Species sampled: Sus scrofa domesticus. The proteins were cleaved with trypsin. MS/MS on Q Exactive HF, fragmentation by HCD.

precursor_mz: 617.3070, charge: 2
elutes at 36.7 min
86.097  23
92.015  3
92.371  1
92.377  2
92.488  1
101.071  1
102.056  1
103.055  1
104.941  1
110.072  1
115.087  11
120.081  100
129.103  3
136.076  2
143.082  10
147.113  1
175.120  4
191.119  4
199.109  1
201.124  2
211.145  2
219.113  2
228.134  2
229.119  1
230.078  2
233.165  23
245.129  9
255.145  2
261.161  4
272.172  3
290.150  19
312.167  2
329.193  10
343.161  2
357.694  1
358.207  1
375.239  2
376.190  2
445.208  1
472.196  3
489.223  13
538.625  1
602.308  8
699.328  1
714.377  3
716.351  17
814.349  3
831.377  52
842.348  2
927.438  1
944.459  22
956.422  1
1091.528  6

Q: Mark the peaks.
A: 175.120: y1, 272.172: y2, 329.193: y3, 489.223: y4, 602.308: y5, 716.351: y6, 831.377: y7, 944.459: y8, 1091.528: y9, 143.082: b2, 290.150: b3, 255.145: y2-NH3, 312.167: y3-NH3, 472.196: y4-NH3, 699.328: y6-NH3, 814.349: y7-NH3, 927.438: y8-NH3, 115.087: a2, 191.119: int AF-CO, 201.124: int ID-CO, 219.113: int AF, 228.134: int NL, 229.119: int ID, 230.078: int DN, 233.165: int FI-CO, 261.161: int FI, 343.161: int IDN, 86.097: immonium L/I, 120.081: immonium F

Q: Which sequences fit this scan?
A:
1) AAFIDNLC[+57.0215]GPR, very strong, 99%

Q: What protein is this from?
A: Extracellular matrix protein 1 (ECM1, A0A0B8RTR5), residues 467 to 477.

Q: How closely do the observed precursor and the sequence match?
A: The error is +1.8 ppm, given a calculated m/z of 617.3059.

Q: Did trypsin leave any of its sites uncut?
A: Zero missed sites.